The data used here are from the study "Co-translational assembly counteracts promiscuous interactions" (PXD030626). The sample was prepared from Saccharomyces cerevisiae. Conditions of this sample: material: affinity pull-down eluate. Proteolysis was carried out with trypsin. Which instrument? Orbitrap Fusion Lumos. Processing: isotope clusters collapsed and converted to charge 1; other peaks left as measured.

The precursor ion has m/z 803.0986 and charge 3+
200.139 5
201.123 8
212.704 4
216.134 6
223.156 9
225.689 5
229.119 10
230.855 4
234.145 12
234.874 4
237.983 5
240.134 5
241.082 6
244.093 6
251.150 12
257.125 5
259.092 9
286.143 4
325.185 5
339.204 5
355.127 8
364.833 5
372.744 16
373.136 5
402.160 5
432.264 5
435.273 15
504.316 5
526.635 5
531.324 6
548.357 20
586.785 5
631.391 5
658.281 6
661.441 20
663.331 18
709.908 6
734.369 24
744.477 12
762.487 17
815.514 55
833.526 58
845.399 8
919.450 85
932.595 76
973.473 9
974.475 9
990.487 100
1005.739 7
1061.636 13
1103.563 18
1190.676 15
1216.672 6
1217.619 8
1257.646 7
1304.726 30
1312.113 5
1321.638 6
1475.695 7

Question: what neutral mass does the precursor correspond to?
In daltons, 2406.274, from (m/z − 1.00728) × 3.

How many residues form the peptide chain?
23 residues.

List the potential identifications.
HIAIILTAVEENIAGQATNDVSK
Estimated confidence: 0.99

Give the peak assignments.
{"VE-CO internal": 201.123, "y2-H2O+": 216.134, "a2+": 223.156, "VE internal": 229.119, "y2+": 234.145, "EE-H2O internal": 241.082, "EN internal": 244.093, "b2+": 251.150, "AGQ internal": 257.125, "EE internal": 259.092, "EEN-H2O internal": 355.127, "b7-H2O++": 372.744, "EEN internal": 373.136, "ATND internal": 402.160, "b4+": 435.273, "b10++": 531.324, "b5+": 548.357, "b6+": 661.441, "y6+": 663.331, "y7+": 734.369, "b7-H2O+": 744.477, "b7+": 762.487, "b8-H2O+": 815.514, "b8+": 833.526, "y8-NH3+": 845.399, "y9+": 919.450, "b9+": 932.595, "y10+": 990.487, "b10+": 1061.636, "y11+": 1103.563, "b11+": 1190.676, "y12+": 1217.619, "b12+": 1304.726, "y14+": 1475.695}

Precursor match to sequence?
The mass error is -0.6 ppm, as the calculated m/z is 803.0991.